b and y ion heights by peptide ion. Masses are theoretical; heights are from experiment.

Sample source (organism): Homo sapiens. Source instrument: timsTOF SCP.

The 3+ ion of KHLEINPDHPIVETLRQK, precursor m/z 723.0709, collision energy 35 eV
BEGIN PEAKS
275.1714|377 <y2>
474.2509|430 <b8++>
508.2878|647 <b4>
542.3297|1000 <y9++>
610.8591|744 <y10++>
645.4042|589 <y5>
716.8990|396 <y12++>
774.4468|493 <y6>
873.5153|647 <y7>
894.9838|749 <y15++>
947.0207|251 <b16++>
947.4945|285 <b8>
951.5258|643 <y16++>
1020.0552|362 <y17++>
1083.6521|353 <y9>
END PEAKS

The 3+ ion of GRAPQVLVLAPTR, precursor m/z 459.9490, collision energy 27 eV
BEGIN PEAKS
214.1299|514 <b2>
285.1670|471 <b3>
305.1770|694 <b6++>
361.7190|447 <b7++>
373.2194|435 <y3>
444.2565|278 <y4>
510.2783|1000 <b5>
557.3406|588 <y5>
609.3467|569 <b6>
656.4090|463 <y6>
722.4308|294 <b7>
769.4930|349 <y7>
821.4992|286 <b8>
END PEAKS

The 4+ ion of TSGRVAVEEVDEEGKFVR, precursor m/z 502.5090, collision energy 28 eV
BEGIN PEAKS
274.1874|716 <y2>
286.6612|705 <b6++>
303.6897|589 <y5++>
400.7167|416 <b8++>
402.2096|737 <b4>
421.2558|395 <y3>
490.2458|368 <y8++>
501.2780|526 <b5>
539.7800|595 <y9++>
549.3508|221 <y4>
572.3151|1000 <b6>
604.3013|647 <y10++>
606.3722|984 <y5>
668.8226|574 <y11++>
671.3835|474 <b7>
718.3568|526 <y12++>
735.4148|474 <y6>
800.4261|511 <b8>
864.4574|237 <y7>
929.4687|526 <b9>
979.4843|253 <y8>
1078.5527|295 <y9>
END PEAKS

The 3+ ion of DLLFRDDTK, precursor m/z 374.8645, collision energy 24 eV
BEGIN PEAKS
229.1183|398 <b2>
248.1605|602 <y2>
342.2024|252 <b3>
363.1874|957 <y3>
391.1956|471 <y6++>
447.7376|636 <y7++>
478.2144|364 <y4>
504.2797|466 <y8++>
634.3155|500 <y5>
760.3988|267 <b6>
781.3839|1000 <y6>
END PEAKS

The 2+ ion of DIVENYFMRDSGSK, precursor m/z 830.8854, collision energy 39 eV
BEGIN PEAKS
229.1183|681 <b2>
328.1867|1000 <b3>
378.1983|848 <y4>
457.2293|971 <b4>
493.2253|855 <y5>
571.2722|957 <b5>
649.3264|710 <y6>
734.3356|355 <b6>
780.3669|688 <y7>
881.4039|609 <b7>
927.4353|427 <y8>
1090.4987|594 <y9>
1204.5415|717 <y10>
1283.5725|384 <b10>
1333.5841|565 <y11>
1432.6526|449 <y12>
END PEAKS